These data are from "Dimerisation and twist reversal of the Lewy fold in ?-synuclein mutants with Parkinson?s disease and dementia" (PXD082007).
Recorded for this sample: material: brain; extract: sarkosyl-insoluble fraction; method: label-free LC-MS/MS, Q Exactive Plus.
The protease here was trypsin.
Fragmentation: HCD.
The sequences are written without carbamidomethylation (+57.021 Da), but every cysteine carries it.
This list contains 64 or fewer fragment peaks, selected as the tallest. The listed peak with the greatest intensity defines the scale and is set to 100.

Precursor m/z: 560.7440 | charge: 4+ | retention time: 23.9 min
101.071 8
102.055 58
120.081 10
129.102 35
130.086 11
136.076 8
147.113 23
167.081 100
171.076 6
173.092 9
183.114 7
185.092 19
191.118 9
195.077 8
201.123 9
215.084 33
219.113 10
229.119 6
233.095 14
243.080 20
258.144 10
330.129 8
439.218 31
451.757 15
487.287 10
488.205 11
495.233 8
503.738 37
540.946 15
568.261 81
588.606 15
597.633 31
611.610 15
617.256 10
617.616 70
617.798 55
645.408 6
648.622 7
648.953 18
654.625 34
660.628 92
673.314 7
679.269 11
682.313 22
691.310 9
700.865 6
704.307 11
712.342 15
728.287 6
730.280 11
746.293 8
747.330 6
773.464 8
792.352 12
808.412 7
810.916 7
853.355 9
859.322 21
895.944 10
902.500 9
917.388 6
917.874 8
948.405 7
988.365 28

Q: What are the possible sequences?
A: EMESRDEEVEEARQSCQK - firm, 99%

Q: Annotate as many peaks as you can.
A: 101.071: immonium Q | 102.055: a1 | 129.102: y1-H2O | 130.086: y1-NH3 | 147.113: y1 | 201.123: internal-EV-CO | 229.119: internal-EV | 233.095: a2 | 243.080: b2-H2O | 258.144: y2-NH3 | 330.129: internal-EEA | 439.218: y7++ | 495.233: y8-NH3++ | 503.738: y8++ | 568.261: y9++ | 588.606: y14+++ | 617.616: y15+++ | 617.798: y10++ | 660.628: y16+++ | 673.314: y11-H2O++ | 682.313: y11++ | 704.307: y17+++ | 730.280: b6-H2O | 859.322: b7-H2O | 988.365: b8-H2O

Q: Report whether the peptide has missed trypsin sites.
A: Uncut after R5 and R13; total 2.

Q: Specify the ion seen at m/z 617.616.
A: The peak at m/z 617.616 is assigned to y15+++, which represents the last 15 residues (SRDEEVEEARQSCQK), charge 3+.

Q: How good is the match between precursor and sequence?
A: Error -0.5 ppm vs. calculated m/z 560.7443.